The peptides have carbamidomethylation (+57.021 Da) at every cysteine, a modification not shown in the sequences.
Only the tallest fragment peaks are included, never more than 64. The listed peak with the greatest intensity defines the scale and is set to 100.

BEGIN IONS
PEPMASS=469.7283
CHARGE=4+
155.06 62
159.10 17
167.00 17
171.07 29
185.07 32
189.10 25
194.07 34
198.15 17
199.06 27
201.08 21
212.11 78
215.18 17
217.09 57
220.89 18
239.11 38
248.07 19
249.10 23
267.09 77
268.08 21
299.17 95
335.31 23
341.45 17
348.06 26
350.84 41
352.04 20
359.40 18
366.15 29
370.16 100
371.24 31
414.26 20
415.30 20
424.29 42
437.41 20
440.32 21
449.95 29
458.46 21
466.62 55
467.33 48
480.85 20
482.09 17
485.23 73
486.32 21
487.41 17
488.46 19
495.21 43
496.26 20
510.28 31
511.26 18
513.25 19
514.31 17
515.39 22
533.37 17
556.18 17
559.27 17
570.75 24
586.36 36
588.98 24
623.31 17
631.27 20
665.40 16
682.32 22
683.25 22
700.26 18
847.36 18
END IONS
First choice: HEVEK[Label:13C(6)15N(2)]SEISENTDASGK[Label:13C(6)15N(2)], probability 99%
Mods: a heavy SILAC label on K5 and a heavy SILAC label on K17; Elemental formula: C63[13C]12H122N18[15N]4O33; Mass error: +0.7 ppm; Taxon: Homo sapiens
Fragment ions: 155.06 (y(1)) | 194.07 (y(2)-H2O) | 212.11 (y(2)) | 239.11 (a(2)) | 248.07 (b(4)²⁺) | 249.10 (b(2)-H2O) | 267.09 (b(2)) | 299.17 (y(3)) | 366.15 (b(3)) | 370.16 (y(4)) | 371.24 (y(4) M+1) | 424.29 (b(7)²⁺) | 480.85 (b(8)²⁺) | 485.23 (y(5)) | 486.32 (y(5) M+1) | 495.21 (b(4)) | 515.39 (y(10)²⁺ or b(9)-H2O²⁺) | 586.36 (y(6)) | 588.98 (b(10)²⁺) | 623.31 (y(12)²⁺) | 631.27 (b(5)) | 682.32 (y(7)-H2O or y(13)-H2O²⁺) | 700.26 (y(7)) | 847.36 (b(7))

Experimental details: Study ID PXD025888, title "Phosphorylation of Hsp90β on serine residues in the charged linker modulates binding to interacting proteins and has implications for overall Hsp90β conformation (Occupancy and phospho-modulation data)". The sample was prepared from Homo sapiens. Source instrument: Orbitrap Fusion. Low-resolution MS/MS; allow 0.5 m/z on fragment masses.